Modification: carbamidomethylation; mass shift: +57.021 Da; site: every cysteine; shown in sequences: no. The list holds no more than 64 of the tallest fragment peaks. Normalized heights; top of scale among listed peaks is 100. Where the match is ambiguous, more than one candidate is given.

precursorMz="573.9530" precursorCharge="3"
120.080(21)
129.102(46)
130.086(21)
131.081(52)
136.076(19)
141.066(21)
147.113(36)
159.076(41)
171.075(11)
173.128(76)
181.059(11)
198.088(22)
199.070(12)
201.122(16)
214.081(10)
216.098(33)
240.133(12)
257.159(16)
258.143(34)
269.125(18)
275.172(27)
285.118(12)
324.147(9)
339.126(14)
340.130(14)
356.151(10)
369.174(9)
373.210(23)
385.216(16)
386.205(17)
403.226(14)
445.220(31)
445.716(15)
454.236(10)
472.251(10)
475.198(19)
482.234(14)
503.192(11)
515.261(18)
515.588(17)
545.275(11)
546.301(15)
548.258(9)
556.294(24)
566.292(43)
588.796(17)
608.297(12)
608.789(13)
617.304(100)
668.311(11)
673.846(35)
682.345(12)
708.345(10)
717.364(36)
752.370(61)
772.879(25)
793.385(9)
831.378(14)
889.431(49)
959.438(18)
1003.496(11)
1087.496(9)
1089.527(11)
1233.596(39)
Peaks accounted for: 129.10 y1-H2O+, 130.09 y1-NH3+, 131.08 a2+, 136.08 Imm-Y, 141.07 b2-H2O+, 147.11 y1+, 159.08 b2+, 173.13 internal SI-CO, 198.09 internal SQ-H2O, 201.12 internal SI, 216.10 internal SQ, 257.16 y2-H2O+, 258.14 y2-NH3+, 269.13 b3-H2O+, 275.17 y2+, 324.15 internal HW, 356.15 b4-H2O+, 385.22 y3-H2O+, 386.21 y3-NH3+, 403.23 y3+, 445.22 y6++, 545.28 y8++, 566.29 y4+, 588.80 y9++, 608.30 y10-H2O++, 608.79 y10-NH3++, 617.30 y10++, 673.85 y11++, 717.36 y12++, 752.37 y5+, 772.88 y13-NH3++, 889.43 y6+, 1233.60 y10+
Match: ASQSIGSSLHWYQQK
P(correct): 99%
Could also be: none in contention
Modifications: none; Theoretical neutral mass: 1718.8376 Da; Precursor mass error: -0.3 ppm; Explained intensity: 71%; Observed mass: 1718.837 Da; Order taken from the database: A1-S2, S8-L9

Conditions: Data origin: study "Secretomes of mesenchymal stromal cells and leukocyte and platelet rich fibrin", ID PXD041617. The sample comes from Homo sapiens. Recorded for this sample: material: L-PRF conditioned medium; extract: conditioned medium, 3 kDa ultrafiltration. Proteolysis: trypsin. Tandem mass spectra were obtained on LTQ Orbitrap Elite by means of HCD fragmentation.